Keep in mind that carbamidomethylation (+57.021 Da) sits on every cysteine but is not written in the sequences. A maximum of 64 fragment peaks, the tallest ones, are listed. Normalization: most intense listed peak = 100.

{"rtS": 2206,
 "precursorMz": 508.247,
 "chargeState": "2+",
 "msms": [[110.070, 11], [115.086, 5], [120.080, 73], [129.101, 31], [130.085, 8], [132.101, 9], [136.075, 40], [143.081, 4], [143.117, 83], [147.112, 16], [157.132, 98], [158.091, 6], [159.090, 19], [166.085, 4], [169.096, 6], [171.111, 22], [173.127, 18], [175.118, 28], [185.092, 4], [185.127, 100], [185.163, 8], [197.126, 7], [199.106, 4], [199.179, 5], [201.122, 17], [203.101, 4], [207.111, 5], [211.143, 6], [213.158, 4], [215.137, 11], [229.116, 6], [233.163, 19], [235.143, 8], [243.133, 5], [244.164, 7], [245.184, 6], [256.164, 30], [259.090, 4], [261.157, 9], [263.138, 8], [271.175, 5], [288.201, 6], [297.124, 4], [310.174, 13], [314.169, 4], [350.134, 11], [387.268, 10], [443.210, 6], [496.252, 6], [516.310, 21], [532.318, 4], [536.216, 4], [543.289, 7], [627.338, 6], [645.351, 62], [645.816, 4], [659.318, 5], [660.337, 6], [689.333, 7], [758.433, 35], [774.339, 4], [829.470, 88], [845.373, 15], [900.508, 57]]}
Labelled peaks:
147.112 y1 +K
310.174 y2 +Y
496.252 y3 +W
659.318 y4 +Y
774.339 y5 +D
845.373 y6 +A
171.111 b2 +GI
129.101 y1-18
130.085 y1-17
143.117 a2
350.134 internal ADY
136.075 imm(Y)
159.090 imm(W)
Proposed peptide: GIADYWYK 95%
Modified residues: none
Theoretical neutral mass: 1014.4811 Da
Share of listed intensity explained: 24%
Bond coverage: 6 of 7
Precursor neutral mass: 1014.479 Da
Specificity: one end was not made by the enzyme

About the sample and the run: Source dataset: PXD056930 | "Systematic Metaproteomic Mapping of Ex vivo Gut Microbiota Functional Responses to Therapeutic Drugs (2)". Experimental condition: organism: human gut metagenome; material: feces (ex vivo cultured gut microbiota). Protein digestion was performed with trypsin. These are HCD spectra acquired on Orbitrap Exploris 480.